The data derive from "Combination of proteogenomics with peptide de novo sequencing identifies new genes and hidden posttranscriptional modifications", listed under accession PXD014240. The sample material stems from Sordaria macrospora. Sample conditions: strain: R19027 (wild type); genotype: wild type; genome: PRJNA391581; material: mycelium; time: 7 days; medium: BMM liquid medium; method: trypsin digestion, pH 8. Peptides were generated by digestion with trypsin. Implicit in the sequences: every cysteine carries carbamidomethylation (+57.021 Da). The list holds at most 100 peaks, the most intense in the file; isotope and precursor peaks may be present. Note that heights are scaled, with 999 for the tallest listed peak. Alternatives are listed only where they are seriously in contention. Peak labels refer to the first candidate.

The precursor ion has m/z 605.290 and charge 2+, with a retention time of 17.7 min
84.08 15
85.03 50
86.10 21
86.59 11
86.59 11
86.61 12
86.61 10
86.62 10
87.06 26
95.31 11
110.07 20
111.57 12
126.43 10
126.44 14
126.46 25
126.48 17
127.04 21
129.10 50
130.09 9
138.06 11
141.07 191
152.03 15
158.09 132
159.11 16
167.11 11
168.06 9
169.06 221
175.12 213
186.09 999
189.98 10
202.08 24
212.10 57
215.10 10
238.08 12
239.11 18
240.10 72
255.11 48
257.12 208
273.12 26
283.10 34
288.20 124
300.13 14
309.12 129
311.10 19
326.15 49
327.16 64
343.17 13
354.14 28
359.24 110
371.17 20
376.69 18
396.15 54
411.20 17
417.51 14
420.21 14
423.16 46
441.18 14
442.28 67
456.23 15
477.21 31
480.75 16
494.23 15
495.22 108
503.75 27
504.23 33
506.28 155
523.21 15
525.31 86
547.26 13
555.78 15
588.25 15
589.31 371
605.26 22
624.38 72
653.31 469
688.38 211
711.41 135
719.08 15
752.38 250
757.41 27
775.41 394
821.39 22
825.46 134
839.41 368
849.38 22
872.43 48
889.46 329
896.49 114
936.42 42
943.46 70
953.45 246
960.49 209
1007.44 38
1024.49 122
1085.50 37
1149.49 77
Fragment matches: 186.09: b2 | 653.31: y5 | 775.41: y7-64 | 589.31: y5-64 | 839.41: y7 | 889.46: y8-64 | 752.38: y6 | 953.45: y8 | 169.06: b2-17 | 175.12: y1 | 688.38: y6-64 | 960.49: y9-64 | 257.12: b3 | 506.28: y4 | 158.09: a2 | 288.20: y2 | 1024.49: y9 | 359.24: y3 | 240.10: b3-17 | 442.28: y4-64 | 327.16: y5^2 | 255.11: internal ANS-18 | 936.42: y8-17 | 504.23: y9-17^2 | 354.14: b4-17 | 503.75: y9-18^2 | 273.12: internal ANS | 87.06: Imm-N | 202.08: internal NS | 86.10: Imm-L/I | 371.17: b4 | 239.11: b3-18 | 376.69: y6^2 | 411.20: y7-18^2 | 441.18: b5-17 | 420.21: y7^2 | 300.13: internal NAN | 343.17: a4
Match: ANANSVM(+15.99)M(+15.99)ALR [99%]
Monoisotopic mass: 1208.5642 Da
Bonds covered: 9 of 10
Organism: Sordaria macrospora
Residues the ladder does not order: A1-N2